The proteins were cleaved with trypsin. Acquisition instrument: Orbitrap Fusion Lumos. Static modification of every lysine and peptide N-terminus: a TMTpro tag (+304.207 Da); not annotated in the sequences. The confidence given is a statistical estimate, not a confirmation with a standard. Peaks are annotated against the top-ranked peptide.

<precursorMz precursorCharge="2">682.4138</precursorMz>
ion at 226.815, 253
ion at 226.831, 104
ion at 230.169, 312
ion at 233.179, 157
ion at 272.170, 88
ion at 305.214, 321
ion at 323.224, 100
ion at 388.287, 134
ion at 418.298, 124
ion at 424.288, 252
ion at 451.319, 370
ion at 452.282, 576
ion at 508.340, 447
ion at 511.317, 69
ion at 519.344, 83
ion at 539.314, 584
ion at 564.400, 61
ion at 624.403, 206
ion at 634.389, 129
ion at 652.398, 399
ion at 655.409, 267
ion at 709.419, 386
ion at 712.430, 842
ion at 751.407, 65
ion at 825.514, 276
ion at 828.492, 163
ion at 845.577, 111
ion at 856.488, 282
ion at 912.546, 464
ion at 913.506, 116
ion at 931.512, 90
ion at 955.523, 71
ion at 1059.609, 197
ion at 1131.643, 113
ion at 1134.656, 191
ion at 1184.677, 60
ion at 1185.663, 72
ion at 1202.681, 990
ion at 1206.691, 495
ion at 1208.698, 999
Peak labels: {"305.214": "cleaved tag", "424.288": "a1", "451.319": "y1", "452.282": "b1", "508.340": "y2", "511.317": "a2", "539.314": "b2", "624.403": "a3", "634.389": "b3-H2O", "652.398": "b3", "655.409": "y3", "709.419": "b4", "712.430": "y4", "825.514": "y5", "828.492": "a5", "856.488": "b5", "912.546": "y6", "913.506": "b6"}
Candidate peptides:
  FSIGFGK, 60%
  FSLGFGK, 35%